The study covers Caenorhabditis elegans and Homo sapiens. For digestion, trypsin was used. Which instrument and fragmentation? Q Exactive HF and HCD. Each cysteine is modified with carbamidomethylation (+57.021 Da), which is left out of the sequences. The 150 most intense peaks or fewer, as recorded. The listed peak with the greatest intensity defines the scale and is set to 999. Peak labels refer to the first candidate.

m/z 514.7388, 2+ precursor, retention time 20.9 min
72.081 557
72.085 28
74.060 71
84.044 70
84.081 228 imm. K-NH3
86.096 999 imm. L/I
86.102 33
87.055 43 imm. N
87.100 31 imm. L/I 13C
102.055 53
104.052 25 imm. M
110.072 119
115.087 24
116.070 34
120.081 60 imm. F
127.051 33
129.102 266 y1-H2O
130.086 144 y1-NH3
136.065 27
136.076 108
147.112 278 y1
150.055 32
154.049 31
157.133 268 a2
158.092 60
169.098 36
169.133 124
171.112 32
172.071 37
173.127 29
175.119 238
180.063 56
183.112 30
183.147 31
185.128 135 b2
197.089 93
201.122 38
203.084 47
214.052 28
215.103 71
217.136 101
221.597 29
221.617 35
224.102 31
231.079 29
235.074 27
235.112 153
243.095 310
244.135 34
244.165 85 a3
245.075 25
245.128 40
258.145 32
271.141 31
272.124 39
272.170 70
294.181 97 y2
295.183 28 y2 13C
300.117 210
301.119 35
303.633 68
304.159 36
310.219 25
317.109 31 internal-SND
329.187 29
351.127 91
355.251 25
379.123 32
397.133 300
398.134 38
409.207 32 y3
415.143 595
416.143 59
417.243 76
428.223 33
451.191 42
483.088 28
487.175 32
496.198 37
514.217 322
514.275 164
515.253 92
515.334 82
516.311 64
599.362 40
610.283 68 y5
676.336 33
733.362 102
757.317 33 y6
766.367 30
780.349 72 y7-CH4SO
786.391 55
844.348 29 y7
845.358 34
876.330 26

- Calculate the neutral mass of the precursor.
  It is 1027.463 Da, since (m/z − 1.00728) × 2 gives that value.

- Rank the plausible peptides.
  LASM[Oxidation]SNDFK
Reliability: confident, 99%

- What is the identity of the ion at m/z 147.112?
  m/z 147.112 is labelled y1, which refers to the last residue (K), charge 1+.

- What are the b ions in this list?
  b2.

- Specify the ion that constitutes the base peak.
  m/z 86.096: imm. L/I, the immonium ion of leucine or isoleucine.

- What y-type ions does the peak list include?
  y1, y2, y3, y5, y6 and y7.